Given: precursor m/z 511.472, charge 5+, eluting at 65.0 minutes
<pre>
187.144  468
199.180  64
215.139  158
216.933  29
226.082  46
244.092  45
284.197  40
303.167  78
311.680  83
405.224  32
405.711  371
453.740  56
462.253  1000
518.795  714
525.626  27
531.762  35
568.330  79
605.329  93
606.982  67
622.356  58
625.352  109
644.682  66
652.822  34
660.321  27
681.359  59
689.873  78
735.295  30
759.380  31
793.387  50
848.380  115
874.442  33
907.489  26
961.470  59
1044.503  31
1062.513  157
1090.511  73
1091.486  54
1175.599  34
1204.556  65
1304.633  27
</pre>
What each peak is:
ion	m/z
a2	187.144
b2	215.139
internal EN-H2O	226.082
internal EN	244.092
internal ILG	284.197
y5-NH3^2+	303.167
y5^2+	311.680
y7^2+	405.711
y8-NH3^2+	453.740
y8^2+	462.253
y9^2+	518.795
b10^2+	531.762
y10^2+	568.330
y5-NH3	605.329
y5	622.356
y11^2+	625.352
b12^2+	652.822
y12-NH3^2+	681.359
y12^2+	689.873
b14^2+	759.380
y7-NH3	793.387
b10-H2O	1044.503
b10	1062.513
b11	1175.599
b12	1304.633
Best match: TIIDKSSEMGIENVILGMPHRGR (strong, 90%)
Modifications: none | Monoisotopic mass: 2552.3203 Da | Bonds covered: 9 of 22 | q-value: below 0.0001 | Protein match: 2-oxoglutarate dehydrogenase-like, mitochondrial (Ogdhl, E9Q7L0) | Position in protein: 298-320 | Species: Mus musculus | Observed mass: 2552.324 Da

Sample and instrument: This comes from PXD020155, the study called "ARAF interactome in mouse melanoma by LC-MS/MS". The sample analysed here came from Mus musculus. Experimental condition: strain: NRAS-mutated mouse melanoma cells; material: cultured melanoma cells; medium: HAM F-12 with 10% fetal bovine serum; extract: anti-ARAF immunoprecipitation, on-bead tryptic digest. Protease: trypsin. The spectra come from Q Exactive HF-X, and fragmentation was by HCD.